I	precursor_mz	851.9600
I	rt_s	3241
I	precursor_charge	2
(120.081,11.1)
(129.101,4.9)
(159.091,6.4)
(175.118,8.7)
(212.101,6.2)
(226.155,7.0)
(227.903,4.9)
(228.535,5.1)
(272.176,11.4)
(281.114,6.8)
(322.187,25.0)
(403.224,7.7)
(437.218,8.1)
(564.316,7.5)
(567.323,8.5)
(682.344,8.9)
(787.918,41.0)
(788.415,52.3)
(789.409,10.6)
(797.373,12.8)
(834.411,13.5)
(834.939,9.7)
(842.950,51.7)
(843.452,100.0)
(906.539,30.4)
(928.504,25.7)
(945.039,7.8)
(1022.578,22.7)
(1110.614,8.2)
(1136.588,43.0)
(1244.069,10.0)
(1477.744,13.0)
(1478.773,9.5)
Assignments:
mz,ion
175.118,y1+ +R
322.187,y2+ +F
564.316,y4+ +EL
906.539,y7+ +TIK
1136.588,y9+ +N[Deamidated]D
1477.744,y12+ +NNL
787.918,y13++ +P
226.155,b2+ +KP
567.323,b5+ +NNL
682.344,b6+ +N[Deamidated]
797.373,b7+ +D
437.218,b4-NH3+
842.950,precursor-H2O++
843.452,precursor-NH3++
212.101,internal PN
120.081,immonium F
788.415,y13++ isotope
Best candidate: KPNNLN[Deamidated]DTIKELFR [99%]
Chemical formula: C75H123N21O24
Error: +0.3 ppm
Explained intensity: 73%
Bond coverage: 8 of 13
Organism: Homo sapiens
Precursor neutral mass: 1701.905 Da

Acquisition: The analysed material came from Homo sapiens. Digestion of the proteins employed trypsin. Fragmented by HCD.